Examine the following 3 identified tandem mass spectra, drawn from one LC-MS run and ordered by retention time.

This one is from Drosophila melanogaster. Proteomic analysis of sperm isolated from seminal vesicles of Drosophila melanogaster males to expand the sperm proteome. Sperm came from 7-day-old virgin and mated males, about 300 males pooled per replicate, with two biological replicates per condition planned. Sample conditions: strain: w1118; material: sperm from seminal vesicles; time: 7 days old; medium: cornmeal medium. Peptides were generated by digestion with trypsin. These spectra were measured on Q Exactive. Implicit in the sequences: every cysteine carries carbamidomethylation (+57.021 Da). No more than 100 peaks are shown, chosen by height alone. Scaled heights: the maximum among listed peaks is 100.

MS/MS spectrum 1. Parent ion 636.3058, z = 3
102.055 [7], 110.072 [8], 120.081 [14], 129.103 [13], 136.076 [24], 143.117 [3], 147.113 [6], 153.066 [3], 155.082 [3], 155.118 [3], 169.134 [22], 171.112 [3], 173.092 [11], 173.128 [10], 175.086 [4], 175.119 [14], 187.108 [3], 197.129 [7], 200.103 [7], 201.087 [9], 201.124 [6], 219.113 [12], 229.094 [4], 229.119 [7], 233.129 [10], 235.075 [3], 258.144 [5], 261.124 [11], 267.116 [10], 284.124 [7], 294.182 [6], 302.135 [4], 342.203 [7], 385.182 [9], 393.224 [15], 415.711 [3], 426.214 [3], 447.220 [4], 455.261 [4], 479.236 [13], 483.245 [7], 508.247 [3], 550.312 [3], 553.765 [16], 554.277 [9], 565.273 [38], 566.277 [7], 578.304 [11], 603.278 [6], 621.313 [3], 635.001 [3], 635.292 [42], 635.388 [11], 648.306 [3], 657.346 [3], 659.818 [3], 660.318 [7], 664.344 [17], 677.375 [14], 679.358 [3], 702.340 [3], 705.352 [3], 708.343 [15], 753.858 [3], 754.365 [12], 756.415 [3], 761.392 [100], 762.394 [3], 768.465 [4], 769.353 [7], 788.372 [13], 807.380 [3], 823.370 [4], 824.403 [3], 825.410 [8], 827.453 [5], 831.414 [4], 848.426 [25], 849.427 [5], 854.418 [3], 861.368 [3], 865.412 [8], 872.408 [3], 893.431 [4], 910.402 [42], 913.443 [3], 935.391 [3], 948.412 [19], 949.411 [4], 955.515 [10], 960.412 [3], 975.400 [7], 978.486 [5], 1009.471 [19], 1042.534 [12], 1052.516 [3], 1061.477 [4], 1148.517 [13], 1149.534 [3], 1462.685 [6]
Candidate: AETVSTGLSISCFAGHNR, near certain, 99%
Observed mass: 1905.896 Da
Annotation:
102.06 → imm(E)
110.07 → imm(H)
120.08 → imm(F)
173.09 → a2
175.12 → y1
201.09 → b2
284.12 → b3-18
302.14 → b3
426.21 → y3
483.25 → y4
554.28 → y5
659.82 → y12^2
753.86 → y14^2
861.37 → y7
948.41 → y8
949.41 → y8 isotope
1061.48 → y9
1148.52 → y10
Looks chimeric with: NNLHVVM(+15.99)SM(+15.99)SPVGDAFR, 3+, precursor 635.97. Ions: b2 229.09, y3 393.22, b4 479.24, y4 508.25, y5 565.27, b5 578.30, y6 664.34, b6 677.38, y7 761.39, b7 824.40, y8 848.43

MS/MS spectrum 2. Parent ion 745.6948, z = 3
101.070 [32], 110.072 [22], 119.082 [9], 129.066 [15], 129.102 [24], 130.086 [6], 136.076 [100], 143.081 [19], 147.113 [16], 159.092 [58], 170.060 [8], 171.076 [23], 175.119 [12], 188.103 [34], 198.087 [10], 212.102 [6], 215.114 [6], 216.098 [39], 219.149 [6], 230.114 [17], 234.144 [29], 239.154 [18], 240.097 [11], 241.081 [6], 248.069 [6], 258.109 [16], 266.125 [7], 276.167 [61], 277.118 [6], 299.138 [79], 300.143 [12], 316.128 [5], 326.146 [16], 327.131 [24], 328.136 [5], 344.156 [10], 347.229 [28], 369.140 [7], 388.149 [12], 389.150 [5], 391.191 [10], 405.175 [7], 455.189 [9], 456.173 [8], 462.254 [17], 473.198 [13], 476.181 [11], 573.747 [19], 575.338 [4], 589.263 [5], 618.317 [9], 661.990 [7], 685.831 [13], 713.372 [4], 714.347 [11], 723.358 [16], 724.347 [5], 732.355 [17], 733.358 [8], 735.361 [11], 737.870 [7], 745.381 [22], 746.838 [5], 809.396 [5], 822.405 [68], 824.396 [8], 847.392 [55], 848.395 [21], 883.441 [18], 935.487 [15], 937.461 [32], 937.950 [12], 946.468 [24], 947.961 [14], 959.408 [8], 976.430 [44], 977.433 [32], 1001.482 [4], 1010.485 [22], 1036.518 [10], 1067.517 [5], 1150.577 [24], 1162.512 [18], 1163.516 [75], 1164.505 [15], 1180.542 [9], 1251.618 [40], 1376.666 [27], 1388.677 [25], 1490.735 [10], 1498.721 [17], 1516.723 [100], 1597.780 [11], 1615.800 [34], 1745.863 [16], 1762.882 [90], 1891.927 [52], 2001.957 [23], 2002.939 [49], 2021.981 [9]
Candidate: NTQEFVAGHTNTISCLDLSK, near certain, 99%
Observed mass: 2234.063 Da
Annotation:
101.07 → imm(Q)
110.07 → imm(H)
129.07 → int(AG)
129.10 → y1-18
130.09 → y1-17
147.11 → y1
188.10 → a2
198.09 → b2-18
212.10 → int(TQ-18)
216.10 → b2
230.11 → int(TQ)
234.14 → y2
240.10 → int(QE-18)
248.07 → int(SC)
258.11 → int(QE)
266.13 → int(AGH)
277.12 → int(EF)
326.15 → b3-18
327.13 → b3-17
328.14 → b3-17 isotope
344.16 → b3
347.23 → y3
389.15 → int(CLD)
405.18 → int(QEF)
455.19 → b4-18
456.17 → b4-17
462.25 → y4
473.20 → b4
476.18 → int(SCLD)
575.34 → y5
685.83 → y12-18^2
714.35 → y13-18^2
723.36 → y13^2
735.36 → y6
822.41 → y7
847.39 → b8
848.40 → b8 isotope
935.49 → y8
937.46 → y17-18^2
937.95 → y17-17^2
946.47 → y17^2
1001.48 → b18^2
1010.49 → y18^2
1036.52 → y9
1150.58 → y10
1251.62 → y11
1388.68 → y12
1498.72 → y14-18
1516.72 → y14
1597.78 → y15-18
1615.80 → y15
1745.86 → y16-17
1762.88 → y16
1891.93 → y17
2001.96 → b18
2002.94 → y18-17
Looks chimeric with: YYWEDNNLDTR, 2+, precursor 744.82. Ions: y1 175.12, y2 276.17, y3 391.19, y5 618.32, y8 976.43, y9 1162.51

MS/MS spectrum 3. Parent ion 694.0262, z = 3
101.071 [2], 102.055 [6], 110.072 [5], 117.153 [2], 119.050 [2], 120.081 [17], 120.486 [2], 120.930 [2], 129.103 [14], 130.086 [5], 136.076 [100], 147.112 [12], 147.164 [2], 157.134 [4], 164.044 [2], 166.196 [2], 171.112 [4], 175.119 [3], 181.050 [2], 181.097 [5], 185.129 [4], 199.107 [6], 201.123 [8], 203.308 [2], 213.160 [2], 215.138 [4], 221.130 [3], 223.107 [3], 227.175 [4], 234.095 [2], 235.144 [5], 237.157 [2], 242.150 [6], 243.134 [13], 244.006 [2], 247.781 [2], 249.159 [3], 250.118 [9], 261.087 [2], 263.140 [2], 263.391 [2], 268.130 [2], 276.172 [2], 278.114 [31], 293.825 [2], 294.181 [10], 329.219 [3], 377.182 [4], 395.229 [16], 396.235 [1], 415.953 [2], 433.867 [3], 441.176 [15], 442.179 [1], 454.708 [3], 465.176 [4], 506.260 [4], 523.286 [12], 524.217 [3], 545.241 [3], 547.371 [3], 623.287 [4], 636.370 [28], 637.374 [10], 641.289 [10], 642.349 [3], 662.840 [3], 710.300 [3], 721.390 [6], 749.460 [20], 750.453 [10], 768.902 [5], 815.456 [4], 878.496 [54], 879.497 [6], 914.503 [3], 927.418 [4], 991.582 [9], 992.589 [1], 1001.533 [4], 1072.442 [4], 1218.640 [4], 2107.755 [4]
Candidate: YNYVTPTSYLELIQTFK, near certain, 99%
From protein: Dynein axonemal heavy chain 7 (Dhc36C, A0A6H2EJG3)
Observed mass: 2079.057 Da
Annotation:
101.07 → imm(Q)
102.06 → imm(E)
120.08 → imm(F)
129.10 → y1-18
130.09 → y1-17
136.08 → imm(Y)
147.11 → y1
171.11 → int(TP-28)
181.10 → int(TP-18)
199.11 → int(TP)
201.12 → int(VT)
215.14 → int(LE-28)
227.18 → int(LI)
235.14 → int(YV-28)
242.15 → int(IQ)
243.13 → int(LE)
250.12 → a2
261.09 → b2-17
263.14 → int(YV)
276.17 → y2-18
278.11 → b2
294.18 → y2
377.18 → int(NYV)
395.23 → y3
396.24 → y3 isotope
441.18 → b3
442.18 → b3 isotope
506.26 → y4-17
523.29 → y4
623.29 → b5-18
636.37 → y5
637.37 → y5 isotope
641.29 → b5
749.46 → y6
878.50 → y7
879.50 → y7 isotope
991.58 → y8
992.59 → y8 isotope